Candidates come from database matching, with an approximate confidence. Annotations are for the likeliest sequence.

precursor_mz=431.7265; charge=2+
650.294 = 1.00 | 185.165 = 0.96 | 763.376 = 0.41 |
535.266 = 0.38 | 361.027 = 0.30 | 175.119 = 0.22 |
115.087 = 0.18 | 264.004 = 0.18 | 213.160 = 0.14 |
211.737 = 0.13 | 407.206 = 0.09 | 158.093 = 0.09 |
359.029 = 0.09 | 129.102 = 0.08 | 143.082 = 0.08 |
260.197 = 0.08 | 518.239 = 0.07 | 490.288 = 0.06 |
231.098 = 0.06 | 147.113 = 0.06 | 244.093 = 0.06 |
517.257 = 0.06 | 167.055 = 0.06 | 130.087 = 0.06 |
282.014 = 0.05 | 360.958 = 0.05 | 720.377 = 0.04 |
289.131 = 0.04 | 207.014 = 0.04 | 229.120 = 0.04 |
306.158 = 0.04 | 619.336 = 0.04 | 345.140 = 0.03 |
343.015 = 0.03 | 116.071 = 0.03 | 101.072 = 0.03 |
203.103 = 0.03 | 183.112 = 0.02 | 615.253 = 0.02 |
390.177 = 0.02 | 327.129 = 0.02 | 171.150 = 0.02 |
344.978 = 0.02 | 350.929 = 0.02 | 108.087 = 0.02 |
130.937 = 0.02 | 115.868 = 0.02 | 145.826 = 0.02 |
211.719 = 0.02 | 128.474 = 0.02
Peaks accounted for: 175.119 [y1 +R], 306.158 [y2 +M], 407.206 [y3 +T], 535.266 [y4 +Q], 650.294 [y5 +D], 763.376 [y6 +L], 213.160 [b2 +VL], 158.093 [y1-NH3], 289.131 [y2-NH3], 390.177 [y3-NH3], 517.257 [y4-H2O], 518.239 [y4-NH3], 185.165 [a2], 229.120 [internal LD], 244.093 [internal DQ], 327.129 [internal DQT-H2O], 345.140 [internal DQT], 101.072 [immonium Q]
Assignment: VLDQTMR
P(correct): 99%
Also possible: none
Mods: none | Elemental formula: C35H63N11O12S | Precursor mass error: +0.7 ppm | Matched intensity: 66% | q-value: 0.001 | Protein match: Valine--tRNA ligase (valS, Q05873) | Residues whose order the peaks leave open: none

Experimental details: Taxonomy: Bacillus subtilis subsp. subtilis str. 168. Recorded for this sample: strain: 168. The protein sample was treated with trypsin for digestion. MS used: Q Exactive.